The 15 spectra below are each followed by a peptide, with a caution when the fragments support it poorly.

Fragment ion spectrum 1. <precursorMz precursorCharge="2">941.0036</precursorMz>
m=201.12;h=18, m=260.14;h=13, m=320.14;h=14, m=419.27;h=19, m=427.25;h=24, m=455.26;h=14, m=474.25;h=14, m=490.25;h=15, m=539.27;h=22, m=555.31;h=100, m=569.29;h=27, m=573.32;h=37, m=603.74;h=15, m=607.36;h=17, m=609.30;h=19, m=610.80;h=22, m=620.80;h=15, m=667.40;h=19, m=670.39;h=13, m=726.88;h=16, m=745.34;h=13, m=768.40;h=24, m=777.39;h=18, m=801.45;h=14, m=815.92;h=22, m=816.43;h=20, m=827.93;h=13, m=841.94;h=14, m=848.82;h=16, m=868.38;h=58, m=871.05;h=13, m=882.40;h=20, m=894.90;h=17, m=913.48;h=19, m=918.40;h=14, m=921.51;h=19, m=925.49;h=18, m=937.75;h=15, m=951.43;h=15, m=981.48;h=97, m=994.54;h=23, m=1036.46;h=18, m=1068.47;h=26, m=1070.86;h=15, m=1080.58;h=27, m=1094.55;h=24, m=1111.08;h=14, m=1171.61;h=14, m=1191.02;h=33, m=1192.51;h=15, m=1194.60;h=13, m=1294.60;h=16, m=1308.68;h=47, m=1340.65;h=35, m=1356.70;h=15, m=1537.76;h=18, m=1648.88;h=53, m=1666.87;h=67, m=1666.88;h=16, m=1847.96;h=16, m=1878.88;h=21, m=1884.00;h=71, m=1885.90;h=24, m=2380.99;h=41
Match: TLTGTVIDSGDGVTHVIPV
Confidence: tentative
Not ruled out: n/a
Peak annotations:
m/z 474.25: b_5
m/z 555.31: b_6-H2O
m/z 573.32: b_6
m/z 768.40: b_16-H2O++
m/z 777.39: b_16++
m/z 801.45: b_8
m/z 1080.58: y_11
m/z 1308.68: y_13
m/z 1648.88: b_17-H2O
m/z 1666.87: b_17

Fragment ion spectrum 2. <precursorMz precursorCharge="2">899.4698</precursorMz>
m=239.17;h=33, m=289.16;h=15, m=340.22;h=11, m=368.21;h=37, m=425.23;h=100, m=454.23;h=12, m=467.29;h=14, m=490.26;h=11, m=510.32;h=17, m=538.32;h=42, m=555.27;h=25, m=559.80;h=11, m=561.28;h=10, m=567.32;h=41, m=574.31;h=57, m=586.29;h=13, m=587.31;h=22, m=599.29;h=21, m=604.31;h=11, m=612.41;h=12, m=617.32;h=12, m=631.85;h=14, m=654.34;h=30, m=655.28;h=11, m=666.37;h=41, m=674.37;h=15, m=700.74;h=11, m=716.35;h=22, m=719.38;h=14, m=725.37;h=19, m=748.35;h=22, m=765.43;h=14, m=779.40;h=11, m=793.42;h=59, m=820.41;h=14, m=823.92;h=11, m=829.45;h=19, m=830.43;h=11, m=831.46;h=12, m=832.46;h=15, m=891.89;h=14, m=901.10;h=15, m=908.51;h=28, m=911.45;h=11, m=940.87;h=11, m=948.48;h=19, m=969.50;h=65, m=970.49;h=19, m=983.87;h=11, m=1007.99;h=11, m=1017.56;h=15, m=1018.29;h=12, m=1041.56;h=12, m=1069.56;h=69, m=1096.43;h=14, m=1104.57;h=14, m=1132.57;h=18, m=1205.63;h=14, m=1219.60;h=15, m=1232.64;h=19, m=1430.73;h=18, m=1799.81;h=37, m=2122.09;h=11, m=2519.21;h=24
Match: (+26)-VLEGLQYPFAVTSYGK
Confidence: fairly confident
Not ruled out: n/a
PTMs: an acetaldehyde adduct on the N-terminus | Precursor error: -5.5 ppm | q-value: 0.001
Peak annotations:
m/z 239.17: b_2
m/z 340.22: a_3
m/z 368.21: b_3
m/z 425.23: b_4
m/z 454.23: y_4
m/z 510.32: a_5
m/z 538.32: b_5
m/z 555.27: y_5
m/z 654.34: y_6
m/z 666.37: b_6
m/z 725.37: y_7
m/z 829.45: b_7
m/z 969.50: y_9
m/z 1132.57: y_10
m/z 1430.73: y_13

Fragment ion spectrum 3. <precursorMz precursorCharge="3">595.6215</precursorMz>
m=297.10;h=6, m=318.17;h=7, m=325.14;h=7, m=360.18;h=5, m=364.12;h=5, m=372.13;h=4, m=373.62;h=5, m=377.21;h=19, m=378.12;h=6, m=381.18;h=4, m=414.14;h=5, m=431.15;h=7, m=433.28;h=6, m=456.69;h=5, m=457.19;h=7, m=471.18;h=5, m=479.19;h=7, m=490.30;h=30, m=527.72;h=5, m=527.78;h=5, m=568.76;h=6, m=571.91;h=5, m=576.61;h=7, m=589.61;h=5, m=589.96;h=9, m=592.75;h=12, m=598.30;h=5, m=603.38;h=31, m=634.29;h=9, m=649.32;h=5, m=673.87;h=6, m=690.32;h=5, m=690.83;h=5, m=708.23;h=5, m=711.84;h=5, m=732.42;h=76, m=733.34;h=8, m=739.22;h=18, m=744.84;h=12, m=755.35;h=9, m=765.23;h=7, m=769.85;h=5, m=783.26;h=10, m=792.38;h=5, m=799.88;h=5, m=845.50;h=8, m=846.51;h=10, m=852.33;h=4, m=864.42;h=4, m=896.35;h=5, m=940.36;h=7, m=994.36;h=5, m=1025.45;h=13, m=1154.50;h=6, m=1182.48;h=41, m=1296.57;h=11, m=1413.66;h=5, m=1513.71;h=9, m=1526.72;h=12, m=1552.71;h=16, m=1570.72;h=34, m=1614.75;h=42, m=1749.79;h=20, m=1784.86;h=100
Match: GLGTDEDTLIEILTTR with a calcium ion in place of two protons (+37.947 Da) (unlocalised)
Confidence: tentative
Not ruled out: n/a
Peak annotations:
m/z 360.18: y_3-NH3
m/z 377.21: y_3
m/z 490.30: y_4
m/z 603.38: y_5
m/z 732.42: y_6
m/z 845.50: y_7
m/z 864.42: y_15++
m/z 1182.48: b_11
m/z 1614.75: y_14
m/z 1784.86: p

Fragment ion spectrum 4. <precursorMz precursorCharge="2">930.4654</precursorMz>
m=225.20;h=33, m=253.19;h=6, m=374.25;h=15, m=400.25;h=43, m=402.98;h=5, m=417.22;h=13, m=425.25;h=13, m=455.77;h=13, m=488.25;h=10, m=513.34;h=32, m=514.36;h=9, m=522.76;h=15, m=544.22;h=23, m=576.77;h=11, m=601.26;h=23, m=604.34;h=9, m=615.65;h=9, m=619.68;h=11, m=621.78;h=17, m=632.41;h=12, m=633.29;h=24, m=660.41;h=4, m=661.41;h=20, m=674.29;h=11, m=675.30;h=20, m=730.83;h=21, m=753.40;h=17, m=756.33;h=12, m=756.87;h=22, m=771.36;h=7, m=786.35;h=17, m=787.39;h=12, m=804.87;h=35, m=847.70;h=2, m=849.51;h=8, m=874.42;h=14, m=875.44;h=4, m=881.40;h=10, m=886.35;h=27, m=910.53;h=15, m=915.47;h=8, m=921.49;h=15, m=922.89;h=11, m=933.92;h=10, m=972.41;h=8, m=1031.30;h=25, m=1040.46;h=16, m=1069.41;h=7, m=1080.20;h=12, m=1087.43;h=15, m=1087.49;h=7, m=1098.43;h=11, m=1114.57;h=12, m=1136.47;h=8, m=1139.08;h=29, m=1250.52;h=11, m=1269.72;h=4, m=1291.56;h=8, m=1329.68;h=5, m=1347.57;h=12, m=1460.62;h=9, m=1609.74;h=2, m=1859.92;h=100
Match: (+26)-ILFIFIDSDHTDNQR
Confidence: fairly confident
Not ruled out: n/a
PTMs: an acetaldehyde adduct on the N-terminus | Precursor error: -2.7 ppm | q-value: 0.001
Peak annotations:
m/z 225.20: a_2
m/z 253.19: b_2
m/z 400.25: b_3
m/z 417.22: y_3
m/z 513.34: b_4
m/z 544.22: y_9++
m/z 632.41: a_5
m/z 633.29: y_5
m/z 660.41: b_5
m/z 674.29: y_11++
m/z 730.83: y_12++
m/z 972.41: y_8
m/z 1069.41: y_9-H2O
m/z 1087.43: y_9
m/z 1347.57: y_11
m/z 1859.92: p

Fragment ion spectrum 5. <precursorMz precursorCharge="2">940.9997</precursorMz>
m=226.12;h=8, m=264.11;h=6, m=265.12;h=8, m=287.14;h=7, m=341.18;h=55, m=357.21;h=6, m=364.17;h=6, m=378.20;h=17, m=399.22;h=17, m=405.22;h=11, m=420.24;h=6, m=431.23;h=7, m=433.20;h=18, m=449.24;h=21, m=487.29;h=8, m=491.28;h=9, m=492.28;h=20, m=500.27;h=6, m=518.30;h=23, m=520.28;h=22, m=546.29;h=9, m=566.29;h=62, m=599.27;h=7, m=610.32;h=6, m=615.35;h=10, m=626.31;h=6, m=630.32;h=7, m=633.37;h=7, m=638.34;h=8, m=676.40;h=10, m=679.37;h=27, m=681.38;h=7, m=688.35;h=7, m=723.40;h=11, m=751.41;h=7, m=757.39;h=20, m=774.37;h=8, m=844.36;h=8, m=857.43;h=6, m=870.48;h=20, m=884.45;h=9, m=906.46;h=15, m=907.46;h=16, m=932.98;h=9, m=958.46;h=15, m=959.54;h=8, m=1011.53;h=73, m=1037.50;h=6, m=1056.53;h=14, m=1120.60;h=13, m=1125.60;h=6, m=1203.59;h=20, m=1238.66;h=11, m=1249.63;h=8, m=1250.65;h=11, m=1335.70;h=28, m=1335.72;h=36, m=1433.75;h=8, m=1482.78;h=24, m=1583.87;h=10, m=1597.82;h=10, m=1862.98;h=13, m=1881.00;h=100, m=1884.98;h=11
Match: LGLDFPNLPYLID(-h2o)GSHK
Confidence: tentative
Not ruled out: LGLDFPNLPYLIDGS(-h2o)HK, doubtful
Peak annotations under the best match:
m/z 399.22: b_4
m/z 487.29: LPYL internal
m/z 518.30: a_5
m/z 546.29: b_5
m/z 638.34: y_6
m/z 751.41: y_7
m/z 757.39: b_7
m/z 870.48: b_8
m/z 884.45: y_16++
m/z 1011.53: y_9
m/z 1238.66: y_11
m/z 1335.70: y_12
m/z 1482.78: y_13
m/z 1597.82: b_15
m/z 1881.00: p

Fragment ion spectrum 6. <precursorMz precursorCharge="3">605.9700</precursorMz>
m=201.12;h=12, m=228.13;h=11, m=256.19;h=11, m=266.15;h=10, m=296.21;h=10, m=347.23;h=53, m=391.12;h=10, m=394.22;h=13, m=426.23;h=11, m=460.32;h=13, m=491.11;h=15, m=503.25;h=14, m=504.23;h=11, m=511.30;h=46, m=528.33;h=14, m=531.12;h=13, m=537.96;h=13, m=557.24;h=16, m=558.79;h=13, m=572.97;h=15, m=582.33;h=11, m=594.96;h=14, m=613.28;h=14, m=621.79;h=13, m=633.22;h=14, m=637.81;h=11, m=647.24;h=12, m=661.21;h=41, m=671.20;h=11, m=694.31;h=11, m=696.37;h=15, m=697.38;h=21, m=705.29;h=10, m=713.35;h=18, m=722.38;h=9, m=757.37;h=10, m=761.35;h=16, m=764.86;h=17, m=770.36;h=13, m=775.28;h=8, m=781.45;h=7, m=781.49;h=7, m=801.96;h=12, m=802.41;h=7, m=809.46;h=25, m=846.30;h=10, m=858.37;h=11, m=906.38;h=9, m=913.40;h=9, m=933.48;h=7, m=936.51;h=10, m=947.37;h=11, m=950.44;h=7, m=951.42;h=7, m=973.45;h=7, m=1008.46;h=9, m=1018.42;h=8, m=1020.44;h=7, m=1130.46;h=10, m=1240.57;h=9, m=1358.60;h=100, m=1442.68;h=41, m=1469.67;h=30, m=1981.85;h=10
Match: RAPSVANIGSHC(triox)DLSLK
Confidence: doubtful
Not ruled out: n/a
Peak annotations:
m/z 347.23: y_3
m/z 394.22: b_4-H2O
m/z 460.32: y_4
m/z 504.23: y_9++
m/z 511.30: b_5
m/z 582.33: b_6
m/z 696.37: b_7
m/z 770.36: b_15-NH3++
m/z 809.46: b_8
m/z 936.51: b_10-NH3
m/z 950.44: y_8
m/z 1469.67: b_14

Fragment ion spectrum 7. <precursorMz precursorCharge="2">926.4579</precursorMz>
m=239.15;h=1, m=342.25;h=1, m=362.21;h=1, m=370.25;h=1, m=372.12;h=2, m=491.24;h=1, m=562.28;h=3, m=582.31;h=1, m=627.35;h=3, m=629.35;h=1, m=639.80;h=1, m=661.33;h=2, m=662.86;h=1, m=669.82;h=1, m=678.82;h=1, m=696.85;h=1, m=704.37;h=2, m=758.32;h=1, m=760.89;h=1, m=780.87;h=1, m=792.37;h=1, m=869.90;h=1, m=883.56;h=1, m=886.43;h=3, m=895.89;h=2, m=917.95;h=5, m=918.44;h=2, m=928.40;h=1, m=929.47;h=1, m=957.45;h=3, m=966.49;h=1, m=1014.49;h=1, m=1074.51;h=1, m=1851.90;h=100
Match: KAGLEQGSDAGYLAESQK
Confidence: fairly confident
Not ruled out: n/a
PTMs: none | Precursor error: +0.1 ppm | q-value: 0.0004
Peak annotations:
m/z 239.15: b_3-H2O
m/z 342.25: a_4
m/z 362.21: y_3
m/z 370.25: b_4
m/z 491.24: y_4
m/z 562.28: y_5
m/z 627.35: b_6
m/z 780.87: b_16-NH3++
m/z 886.43: b_9
m/z 917.95: p-NH3++
m/z 929.47: a_10
m/z 957.45: b_10
m/z 966.49: y_9
m/z 1014.49: b_11
m/z 1851.90: p

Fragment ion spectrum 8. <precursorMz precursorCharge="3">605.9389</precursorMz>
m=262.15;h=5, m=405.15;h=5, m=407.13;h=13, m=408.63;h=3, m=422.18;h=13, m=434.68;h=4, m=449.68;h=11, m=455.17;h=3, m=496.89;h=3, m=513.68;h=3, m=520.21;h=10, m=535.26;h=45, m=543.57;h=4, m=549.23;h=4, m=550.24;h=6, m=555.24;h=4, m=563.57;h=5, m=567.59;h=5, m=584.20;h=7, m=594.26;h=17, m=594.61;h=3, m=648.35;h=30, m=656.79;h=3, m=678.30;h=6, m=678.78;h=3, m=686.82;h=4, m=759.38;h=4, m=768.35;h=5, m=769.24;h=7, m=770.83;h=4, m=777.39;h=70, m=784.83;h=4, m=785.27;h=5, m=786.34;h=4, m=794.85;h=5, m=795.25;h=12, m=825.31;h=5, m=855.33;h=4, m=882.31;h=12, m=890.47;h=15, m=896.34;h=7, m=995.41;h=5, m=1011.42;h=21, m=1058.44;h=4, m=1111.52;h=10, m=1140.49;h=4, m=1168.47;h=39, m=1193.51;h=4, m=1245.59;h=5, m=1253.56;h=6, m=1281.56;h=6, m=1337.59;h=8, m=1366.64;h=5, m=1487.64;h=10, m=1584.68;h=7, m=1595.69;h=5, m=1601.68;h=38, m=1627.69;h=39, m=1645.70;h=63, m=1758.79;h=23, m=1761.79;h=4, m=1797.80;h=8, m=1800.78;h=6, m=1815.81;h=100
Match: GLGTDEDSLIEIIC(cam)SR with a calcium ion in place of two protons (+37.947 Da); the site is not settled
Confidence: fairly confident
Not ruled out: n/a
Peak annotations:
m/z 262.15: y_2
m/z 405.15: y_3-NH3
m/z 422.18: y_3
m/z 535.26: y_4
m/z 648.35: y_5
m/z 759.38: y_6-H2O
m/z 777.39: y_6
m/z 786.34: y_13-NH3++
m/z 794.85: y_13++
m/z 795.25: b_8-H2O
m/z 890.47: y_7
m/z 1168.47: b_11
m/z 1253.56: a_12
m/z 1281.56: b_12
m/z 1487.64: y_12
m/z 1627.69: y_14-H2O
m/z 1645.70: y_14
m/z 1758.79: y_15
m/z 1815.81: p

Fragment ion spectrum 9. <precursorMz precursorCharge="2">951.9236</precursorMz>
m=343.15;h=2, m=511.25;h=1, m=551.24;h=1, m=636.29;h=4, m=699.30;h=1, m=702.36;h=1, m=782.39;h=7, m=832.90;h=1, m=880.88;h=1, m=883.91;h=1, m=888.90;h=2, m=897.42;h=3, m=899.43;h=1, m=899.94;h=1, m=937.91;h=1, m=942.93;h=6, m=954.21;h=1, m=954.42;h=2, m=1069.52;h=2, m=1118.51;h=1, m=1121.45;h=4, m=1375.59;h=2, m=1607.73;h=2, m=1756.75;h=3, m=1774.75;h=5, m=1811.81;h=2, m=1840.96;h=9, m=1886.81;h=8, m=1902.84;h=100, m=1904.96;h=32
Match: EVNVSPC(cam)PTDPC(cam)QLHK, carrying a sodium ion in place of a proton (+21.982 Da) at an undetermined site
Confidence: tentative
Not ruled out: n/a
Peak annotations:
m/z 551.24: b_5
m/z 782.39: y_6
m/z 897.42: y_7
m/z 942.93: p-H2O++
m/z 1121.45: b_10
m/z 1756.75: b_15
m/z 1902.84: p

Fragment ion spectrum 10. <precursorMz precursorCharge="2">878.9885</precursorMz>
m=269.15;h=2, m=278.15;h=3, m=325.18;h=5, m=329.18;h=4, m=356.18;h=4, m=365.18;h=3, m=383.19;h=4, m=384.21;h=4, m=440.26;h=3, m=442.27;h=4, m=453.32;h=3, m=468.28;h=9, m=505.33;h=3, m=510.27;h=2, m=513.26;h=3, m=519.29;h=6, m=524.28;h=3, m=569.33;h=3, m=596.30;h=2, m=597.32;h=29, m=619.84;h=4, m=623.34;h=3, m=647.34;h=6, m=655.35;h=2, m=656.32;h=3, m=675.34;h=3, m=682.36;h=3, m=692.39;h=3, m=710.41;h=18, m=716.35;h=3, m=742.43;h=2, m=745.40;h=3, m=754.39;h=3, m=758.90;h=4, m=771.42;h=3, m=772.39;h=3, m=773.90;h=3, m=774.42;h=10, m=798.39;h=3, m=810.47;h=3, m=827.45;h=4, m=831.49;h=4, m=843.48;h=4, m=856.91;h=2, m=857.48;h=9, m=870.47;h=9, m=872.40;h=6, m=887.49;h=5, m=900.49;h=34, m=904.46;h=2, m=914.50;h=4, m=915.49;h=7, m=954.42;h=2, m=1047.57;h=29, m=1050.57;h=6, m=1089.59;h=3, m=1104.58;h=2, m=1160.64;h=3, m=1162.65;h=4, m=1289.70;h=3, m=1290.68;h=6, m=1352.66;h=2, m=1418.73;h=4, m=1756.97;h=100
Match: (+26)-IAKEEIFGPVQQIMK
Confidence: fairly confident
Not ruled out: n/a
PTMs: an acetaldehyde adduct on the N-terminus | Precursor error: +1.8 ppm | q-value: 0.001
Peak annotations:
m/z 278.15: y_2
m/z 468.28: b_4
m/z 519.29: y_4
m/z 524.28: y_9++
m/z 569.33: a_5
m/z 597.32: b_5
m/z 619.84: b_11++
m/z 692.39: b_6-H2O
m/z 710.41: b_6
m/z 843.48: y_7
m/z 857.48: b_7
m/z 870.47: p-NH3++
m/z 900.49: y_8
m/z 914.50: b_8
m/z 1047.57: y_9
m/z 1160.64: y_10
m/z 1289.70: y_11
m/z 1418.73: y_12
m/z 1756.97: p

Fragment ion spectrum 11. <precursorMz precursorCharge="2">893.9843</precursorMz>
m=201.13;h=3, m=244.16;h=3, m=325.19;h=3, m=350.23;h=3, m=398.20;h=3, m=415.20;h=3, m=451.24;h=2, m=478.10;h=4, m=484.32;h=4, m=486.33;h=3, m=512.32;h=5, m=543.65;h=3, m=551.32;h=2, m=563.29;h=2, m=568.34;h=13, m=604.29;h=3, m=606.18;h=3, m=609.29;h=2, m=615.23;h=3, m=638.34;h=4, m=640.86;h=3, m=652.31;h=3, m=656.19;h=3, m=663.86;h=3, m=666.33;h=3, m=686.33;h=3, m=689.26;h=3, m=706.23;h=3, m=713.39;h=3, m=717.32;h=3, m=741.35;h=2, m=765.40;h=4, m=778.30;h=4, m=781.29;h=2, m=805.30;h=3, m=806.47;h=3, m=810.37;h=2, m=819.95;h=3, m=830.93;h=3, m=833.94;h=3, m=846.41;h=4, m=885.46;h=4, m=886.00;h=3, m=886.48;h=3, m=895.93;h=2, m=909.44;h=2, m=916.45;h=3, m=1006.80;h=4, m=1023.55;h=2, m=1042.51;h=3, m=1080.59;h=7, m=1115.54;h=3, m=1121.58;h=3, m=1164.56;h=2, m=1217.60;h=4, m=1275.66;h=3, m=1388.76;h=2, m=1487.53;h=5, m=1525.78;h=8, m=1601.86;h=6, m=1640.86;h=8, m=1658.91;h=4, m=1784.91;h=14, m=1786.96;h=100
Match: no confident match

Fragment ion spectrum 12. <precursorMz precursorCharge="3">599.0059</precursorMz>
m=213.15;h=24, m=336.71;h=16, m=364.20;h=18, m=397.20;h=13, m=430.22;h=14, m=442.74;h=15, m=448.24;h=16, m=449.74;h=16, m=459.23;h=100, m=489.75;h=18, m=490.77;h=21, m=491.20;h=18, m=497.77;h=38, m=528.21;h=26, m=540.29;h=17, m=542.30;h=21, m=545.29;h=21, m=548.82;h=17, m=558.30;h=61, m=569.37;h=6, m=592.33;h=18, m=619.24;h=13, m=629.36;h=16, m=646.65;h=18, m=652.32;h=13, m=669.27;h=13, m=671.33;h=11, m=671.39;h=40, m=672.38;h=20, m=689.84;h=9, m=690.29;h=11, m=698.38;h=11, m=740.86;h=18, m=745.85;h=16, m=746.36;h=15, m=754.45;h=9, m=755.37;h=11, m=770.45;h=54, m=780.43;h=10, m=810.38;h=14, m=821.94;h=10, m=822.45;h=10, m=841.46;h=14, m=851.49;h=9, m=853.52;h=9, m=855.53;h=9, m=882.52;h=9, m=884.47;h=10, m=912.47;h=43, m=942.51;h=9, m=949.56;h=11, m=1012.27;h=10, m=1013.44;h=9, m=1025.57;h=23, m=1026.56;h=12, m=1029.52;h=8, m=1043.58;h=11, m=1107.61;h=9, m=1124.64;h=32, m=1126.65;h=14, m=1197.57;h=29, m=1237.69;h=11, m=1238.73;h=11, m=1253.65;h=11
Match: LDKGQIQEIVLVGGST(-h2o)R
Confidence: doubtful
Not ruled out: LDKGQIQEIVLVGGS(-h2o)TR, doubtful
Peak annotations under the best match:
m/z 397.20: b_4-NH3
m/z 448.24: b_8-NH3++
m/z 459.23: y_5
m/z 540.29: y_6-H2O
m/z 542.30: b_5
m/z 558.30: y_6
m/z 671.39: y_7
m/z 770.45: y_8
m/z 841.46: y_16++
m/z 884.47: a_8
m/z 912.47: b_8
m/z 1025.57: b_9
m/z 1107.61: b_10-NH3
m/z 1124.64: b_10
m/z 1237.69: b_11

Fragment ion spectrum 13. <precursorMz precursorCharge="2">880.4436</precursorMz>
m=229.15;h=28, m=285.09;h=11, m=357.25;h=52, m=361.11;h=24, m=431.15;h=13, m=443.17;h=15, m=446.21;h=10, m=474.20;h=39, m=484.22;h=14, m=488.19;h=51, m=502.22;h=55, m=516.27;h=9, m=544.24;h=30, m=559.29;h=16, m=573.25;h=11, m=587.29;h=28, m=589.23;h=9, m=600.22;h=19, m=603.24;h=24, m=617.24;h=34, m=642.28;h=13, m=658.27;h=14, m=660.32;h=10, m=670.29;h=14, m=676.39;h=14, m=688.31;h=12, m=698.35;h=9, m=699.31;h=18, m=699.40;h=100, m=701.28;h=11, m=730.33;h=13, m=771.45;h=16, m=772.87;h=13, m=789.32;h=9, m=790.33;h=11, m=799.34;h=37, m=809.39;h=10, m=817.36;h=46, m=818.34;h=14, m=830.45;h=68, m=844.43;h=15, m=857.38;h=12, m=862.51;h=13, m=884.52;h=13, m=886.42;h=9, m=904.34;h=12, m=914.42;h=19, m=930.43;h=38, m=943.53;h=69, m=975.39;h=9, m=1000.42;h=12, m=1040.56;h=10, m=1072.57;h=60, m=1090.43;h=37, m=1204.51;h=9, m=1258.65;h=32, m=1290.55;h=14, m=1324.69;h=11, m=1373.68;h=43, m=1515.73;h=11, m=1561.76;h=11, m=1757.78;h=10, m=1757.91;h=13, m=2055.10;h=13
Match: TVWDWELMNDIKPI
Confidence: confident
Not ruled out: n/a
PTMs: none | Precursor error: +4.3 ppm | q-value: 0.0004
Peak annotations:
m/z 229.15: y_2
m/z 357.25: y_3
m/z 474.20: LMND internal
m/z 484.22: b_4-H2O
m/z 488.19: WDW internal
m/z 502.22: b_4
m/z 544.24: DWEL internal
m/z 660.32: a_5
m/z 670.29: b_5-H2O
m/z 688.31: b_5
m/z 699.40: y_6
m/z 799.34: b_6-H2O
m/z 817.36: b_6
m/z 830.45: y_7
m/z 930.43: b_7
m/z 943.53: y_8
m/z 1072.57: y_9
m/z 1258.65: y_10
m/z 1290.55: b_10
m/z 1373.68: y_11

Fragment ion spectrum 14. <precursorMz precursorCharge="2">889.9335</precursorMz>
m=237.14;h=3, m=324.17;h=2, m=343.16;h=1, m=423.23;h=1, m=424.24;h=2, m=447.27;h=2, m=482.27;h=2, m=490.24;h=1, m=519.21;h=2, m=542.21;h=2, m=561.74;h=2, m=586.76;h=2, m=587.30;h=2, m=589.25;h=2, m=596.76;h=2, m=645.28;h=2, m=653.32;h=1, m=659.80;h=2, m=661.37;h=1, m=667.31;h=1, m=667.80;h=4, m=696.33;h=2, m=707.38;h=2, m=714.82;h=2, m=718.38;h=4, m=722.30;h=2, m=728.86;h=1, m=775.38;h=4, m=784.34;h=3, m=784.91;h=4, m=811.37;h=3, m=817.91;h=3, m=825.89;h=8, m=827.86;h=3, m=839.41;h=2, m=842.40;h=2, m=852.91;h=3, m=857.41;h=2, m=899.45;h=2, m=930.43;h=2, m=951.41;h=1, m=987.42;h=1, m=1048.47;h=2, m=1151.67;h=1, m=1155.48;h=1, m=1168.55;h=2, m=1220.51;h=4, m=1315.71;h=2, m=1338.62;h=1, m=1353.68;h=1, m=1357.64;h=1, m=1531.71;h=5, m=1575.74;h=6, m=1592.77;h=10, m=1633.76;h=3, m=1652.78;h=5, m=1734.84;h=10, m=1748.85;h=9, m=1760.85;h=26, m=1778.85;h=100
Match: VSHVSTGGGASLELLEGK plus a calcium ion in place of two protons (+37.947 Da), site not determined
Confidence: tentative
Not ruled out: n/a
Peak annotations:
m/z 324.17: b_3
m/z 423.23: b_4
m/z 490.24: y_9-H2O++
m/z 667.31: b_14++
m/z 839.41: y_7
m/z 1168.55: y_12
m/z 1220.51: b_13
m/z 1338.62: y_14-H2O
m/z 1575.74: b_16
m/z 1592.77: y_16
m/z 1778.85: p

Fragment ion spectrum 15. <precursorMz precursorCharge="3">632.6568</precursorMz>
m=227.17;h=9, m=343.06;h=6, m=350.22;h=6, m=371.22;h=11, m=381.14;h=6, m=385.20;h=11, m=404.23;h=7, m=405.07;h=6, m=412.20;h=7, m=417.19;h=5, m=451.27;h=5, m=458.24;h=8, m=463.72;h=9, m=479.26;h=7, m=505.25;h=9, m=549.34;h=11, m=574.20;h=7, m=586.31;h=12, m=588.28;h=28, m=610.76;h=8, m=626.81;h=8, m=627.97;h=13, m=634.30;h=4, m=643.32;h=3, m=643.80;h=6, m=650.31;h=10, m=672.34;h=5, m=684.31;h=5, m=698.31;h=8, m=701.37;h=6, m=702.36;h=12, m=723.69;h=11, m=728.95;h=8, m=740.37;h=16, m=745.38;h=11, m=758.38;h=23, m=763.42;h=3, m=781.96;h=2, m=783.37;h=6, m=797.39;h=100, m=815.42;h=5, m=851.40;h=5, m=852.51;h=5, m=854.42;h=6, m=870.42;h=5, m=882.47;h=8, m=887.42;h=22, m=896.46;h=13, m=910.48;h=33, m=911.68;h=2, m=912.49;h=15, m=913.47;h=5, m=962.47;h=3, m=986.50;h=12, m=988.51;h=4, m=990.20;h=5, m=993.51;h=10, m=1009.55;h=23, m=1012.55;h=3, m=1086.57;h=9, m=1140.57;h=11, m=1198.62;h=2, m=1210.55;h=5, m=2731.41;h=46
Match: VIHENFGIVEGLMTTVH
Confidence: confident
Not ruled out: n/a
PTMs: none | Precursor error: -6.6 ppm | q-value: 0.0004
Peak annotations:
m/z 350.22: b_3
m/z 451.27: a_4
m/z 479.26: b_4
m/z 588.28: y_5
m/z 643.32: y_12-H2O++
m/z 701.37: y_6
m/z 740.37: b_6
m/z 758.38: y_7
m/z 797.39: b_7
m/z 887.42: y_8
m/z 910.48: b_8
m/z 986.50: y_9
m/z 1009.55: b_9

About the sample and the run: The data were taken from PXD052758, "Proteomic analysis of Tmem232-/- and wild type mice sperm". The sample under study is from Mus musculus. Cleavage enzyme: trypsin. Instrument: timsTOF Pro. Multiply charged fragments may be listed at their singly charged m/z, since the data were charge-deconvoluted.